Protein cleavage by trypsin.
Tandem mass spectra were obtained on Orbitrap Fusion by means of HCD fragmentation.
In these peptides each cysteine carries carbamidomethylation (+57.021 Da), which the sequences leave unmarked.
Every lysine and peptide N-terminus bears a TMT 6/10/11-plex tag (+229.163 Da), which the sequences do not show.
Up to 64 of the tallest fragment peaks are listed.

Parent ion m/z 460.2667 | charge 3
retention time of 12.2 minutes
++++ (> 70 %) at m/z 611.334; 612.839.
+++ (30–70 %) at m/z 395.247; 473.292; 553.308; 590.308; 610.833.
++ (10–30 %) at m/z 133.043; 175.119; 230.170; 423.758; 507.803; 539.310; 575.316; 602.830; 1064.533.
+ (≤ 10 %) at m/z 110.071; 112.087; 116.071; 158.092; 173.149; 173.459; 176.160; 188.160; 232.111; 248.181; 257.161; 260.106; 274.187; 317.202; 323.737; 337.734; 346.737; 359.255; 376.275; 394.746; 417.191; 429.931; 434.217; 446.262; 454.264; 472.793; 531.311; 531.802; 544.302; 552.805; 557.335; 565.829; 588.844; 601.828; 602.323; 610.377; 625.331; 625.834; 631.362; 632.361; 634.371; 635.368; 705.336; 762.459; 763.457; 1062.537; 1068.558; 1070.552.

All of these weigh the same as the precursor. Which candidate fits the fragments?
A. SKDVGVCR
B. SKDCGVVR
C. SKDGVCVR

C fits best.

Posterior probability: 99%
Explained peaks: 112.087 [Imm-R-NH3], 133.043 [Imm-C(cam)], 158.092 [y1-NH3], 175.119 [y1], 230.170 [intact tag], 257.161 [y2-NH3], 274.187 [y2], 317.202 [b1], 337.734 [b2^2], 395.247 [b3^2], 417.191 [y3-NH3], 423.758 [b4^2], 434.217 [y3], 454.264 [parent-H2O^3], 473.292 [b5^2], 531.802 [y7^2], 544.302 [b6-H2O^2], 553.308 [b6^2], 590.308 [y5], 705.336 [y6]